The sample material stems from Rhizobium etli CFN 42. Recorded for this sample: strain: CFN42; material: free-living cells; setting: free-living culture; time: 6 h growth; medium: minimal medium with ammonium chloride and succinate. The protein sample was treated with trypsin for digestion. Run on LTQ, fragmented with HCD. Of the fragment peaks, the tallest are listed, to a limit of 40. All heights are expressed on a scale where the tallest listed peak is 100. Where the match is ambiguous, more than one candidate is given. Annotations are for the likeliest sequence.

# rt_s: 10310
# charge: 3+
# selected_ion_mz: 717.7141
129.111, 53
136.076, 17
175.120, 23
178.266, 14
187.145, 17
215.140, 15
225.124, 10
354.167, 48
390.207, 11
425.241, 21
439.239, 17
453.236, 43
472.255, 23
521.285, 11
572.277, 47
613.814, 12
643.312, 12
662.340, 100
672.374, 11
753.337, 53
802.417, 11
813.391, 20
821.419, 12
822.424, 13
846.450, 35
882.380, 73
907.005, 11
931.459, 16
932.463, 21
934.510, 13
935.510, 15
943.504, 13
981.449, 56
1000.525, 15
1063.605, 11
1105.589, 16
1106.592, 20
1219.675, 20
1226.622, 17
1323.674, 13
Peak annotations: y1 at 175.120; y9++ at 472.255; y5 at 521.285; y12++ at 613.814; y13++ at 662.340; internal PSLNFL at 672.374; y8 at 846.450; y9 at 943.504; y10 at 1000.525; y12 at 1226.622; y13 at 1323.674
Rank 1: GVPSLNFLPPEGPPEVAFAGR
Confidence in the match: 0.90
Theoretical neutral mass: 2150.1160 Da
Precursor mass error: +2.1 ppm
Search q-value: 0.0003
Protein: Probable GTP-binding protein EngB (engB, Q2KD28)
Order not shown by the fragments: G1-L8, P10-E11, P14-V16, A17-G20